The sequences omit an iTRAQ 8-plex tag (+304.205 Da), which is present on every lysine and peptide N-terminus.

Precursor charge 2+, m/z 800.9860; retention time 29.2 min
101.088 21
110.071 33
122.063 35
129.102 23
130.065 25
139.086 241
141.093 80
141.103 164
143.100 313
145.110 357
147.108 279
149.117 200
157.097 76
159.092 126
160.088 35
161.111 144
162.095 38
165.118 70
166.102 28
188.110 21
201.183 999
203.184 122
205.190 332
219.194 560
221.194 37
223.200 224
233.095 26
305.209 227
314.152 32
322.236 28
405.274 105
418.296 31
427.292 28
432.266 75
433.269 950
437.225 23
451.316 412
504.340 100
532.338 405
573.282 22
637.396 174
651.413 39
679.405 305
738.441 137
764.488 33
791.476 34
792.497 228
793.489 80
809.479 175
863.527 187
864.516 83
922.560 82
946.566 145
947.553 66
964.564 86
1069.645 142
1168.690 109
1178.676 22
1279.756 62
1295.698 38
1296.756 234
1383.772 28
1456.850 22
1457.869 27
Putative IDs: {"QVFLATWK": "99%"}
PTMs: only the fixed ones | Chemical formula: C63[13C]14H121N17[15N]2O17 | Theoretical neutral mass: 1599.9598 Da | Precursor mass error: -1.5 ppm | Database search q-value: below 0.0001 | Residues the ladder does not order: none
Peak assignments:
mz,ion
159.092,imm W
305.209,intact tag
405.274,a1
433.269,b1
451.316,y1
504.340,a2
532.338,b2
637.396,y2
651.413,a3
679.405,b3
738.441,y3
791.476,y4-18
792.497,b4
809.479,y4
863.527,b5
922.560,y5
946.566,b6-18
947.553,b6-17
964.564,b6
1168.690,y7

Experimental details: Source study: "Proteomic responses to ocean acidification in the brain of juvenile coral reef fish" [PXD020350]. The specimen is from Acanthochromis polyacanthus. Conditions of this sample: material: whole brain; time: juvenile, 5 weeks old; extract: protein, tryptic peptides, SCX fractionated; mixed channels: control and elevated CO2 (short-term, long-term, inter-generational) for sensitive and tolerant parental phenotypes. Protein digestion was performed with trypsin. Measurements were performed with Q Exactive HF as the instrument.